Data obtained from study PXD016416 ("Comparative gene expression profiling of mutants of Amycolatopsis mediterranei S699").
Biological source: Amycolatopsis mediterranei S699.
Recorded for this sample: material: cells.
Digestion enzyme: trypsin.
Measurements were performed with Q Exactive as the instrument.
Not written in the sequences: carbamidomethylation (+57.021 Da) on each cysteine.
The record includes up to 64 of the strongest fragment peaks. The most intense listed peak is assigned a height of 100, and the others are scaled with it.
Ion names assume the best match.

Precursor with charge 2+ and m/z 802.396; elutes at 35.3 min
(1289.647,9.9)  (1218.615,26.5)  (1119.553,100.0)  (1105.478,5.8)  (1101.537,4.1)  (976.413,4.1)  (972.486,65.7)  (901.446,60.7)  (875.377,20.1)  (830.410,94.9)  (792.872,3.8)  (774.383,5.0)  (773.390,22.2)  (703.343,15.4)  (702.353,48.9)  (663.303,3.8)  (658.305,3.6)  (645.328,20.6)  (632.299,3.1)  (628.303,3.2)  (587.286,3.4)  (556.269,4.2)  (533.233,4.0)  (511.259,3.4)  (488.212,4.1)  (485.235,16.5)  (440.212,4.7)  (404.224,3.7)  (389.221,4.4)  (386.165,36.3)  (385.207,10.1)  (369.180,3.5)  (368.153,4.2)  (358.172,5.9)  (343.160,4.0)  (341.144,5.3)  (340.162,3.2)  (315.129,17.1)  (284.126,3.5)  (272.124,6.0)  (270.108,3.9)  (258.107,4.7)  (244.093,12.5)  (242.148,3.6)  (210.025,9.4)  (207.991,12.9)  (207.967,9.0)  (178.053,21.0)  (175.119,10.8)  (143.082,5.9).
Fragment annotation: 175.119 is y1 +R, 404.224 is y4 +GTA, 645.328 is y7 +PGS, 702.353 is y8 +G, 773.390 is y9 +A, 830.410 is y10 +G, 901.446 is y11 +A, 972.486 is y12 +A, 1119.553 is y13 +F, 1218.615 is y14 +V, 1289.647 is y15 +A, 244.093 is b3 +GAD, 315.129 is b4 +A, 386.165 is b5 +A, 485.235 is b6 +V, 632.299 is b7 +F, 703.343 is b8 +A, 774.383 is b9 +A, 628.303 is y7-NH3, 1101.537 is y13-H2O, 368.153 is b5-H2O, 358.172 is a5, 242.148 is AAV internal, 258.107 is ADA internal
Sequence: GADAAVFAAGAGPGSGTAR (0.99)
Molecular formula: C67H106N22O24
Monoisotopic mass: 1602.7750 Da
Neutral mass: 1602.777 Da
Probable co-eluting peptide: AAELLETPDGSDASAR (2+, m/z 801.88): 143.082 is b2, 272.124 is b3, 385.207 is b4, 663.303 is y7, 1105.478 is y11